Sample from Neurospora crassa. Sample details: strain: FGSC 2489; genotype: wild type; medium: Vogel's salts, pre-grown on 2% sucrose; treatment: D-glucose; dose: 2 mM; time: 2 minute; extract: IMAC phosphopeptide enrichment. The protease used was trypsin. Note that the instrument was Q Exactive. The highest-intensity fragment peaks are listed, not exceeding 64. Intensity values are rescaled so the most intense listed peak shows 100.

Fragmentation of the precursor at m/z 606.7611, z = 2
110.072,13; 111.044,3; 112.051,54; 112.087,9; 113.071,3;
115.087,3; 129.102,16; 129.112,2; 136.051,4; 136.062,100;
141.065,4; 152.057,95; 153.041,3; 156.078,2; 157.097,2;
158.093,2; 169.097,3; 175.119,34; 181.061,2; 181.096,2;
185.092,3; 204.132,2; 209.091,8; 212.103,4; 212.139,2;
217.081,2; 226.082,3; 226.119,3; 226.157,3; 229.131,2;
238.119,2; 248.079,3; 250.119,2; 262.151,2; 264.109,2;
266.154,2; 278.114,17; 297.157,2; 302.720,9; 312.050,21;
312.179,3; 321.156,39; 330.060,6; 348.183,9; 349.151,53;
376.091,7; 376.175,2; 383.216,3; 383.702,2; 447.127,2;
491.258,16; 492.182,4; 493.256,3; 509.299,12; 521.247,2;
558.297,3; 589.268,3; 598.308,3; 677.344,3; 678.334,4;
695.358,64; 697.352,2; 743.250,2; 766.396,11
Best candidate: [-17.0265]-QPS[+79.9663]AAPSQAHR (confidence 99%)
Monoisotopic mass: 1211.5085 Da
Cleavages seen: 8 of 10
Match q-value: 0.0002
From protein: DNA replication licensing factor MCM6 (NCU05194, Q7S9D8)
Taxon: Neurospora crassa
Observed mass: 1211.508 Da
Fragment matches: 110.072: imm(H) | 112.087: imm(R-NH3) | 129.112: imm(R) | 158.093: y1-NH3 | 175.119: y1 | 181.096: a2 | 209.091: b2 | 278.114: b3-H3PO4 | 312.179: y2 | 348.183: y6²⁺ | 349.151: b4-H3PO4 | 376.091: b3 | 383.216: y3 | 383.702: y7²⁺ | 447.127: b4 | 521.247: internal-PSQAH | 598.308: y5 | 677.344: y6-H2O | 678.334: y6-NH3 | 695.358: y6 | 766.396: y7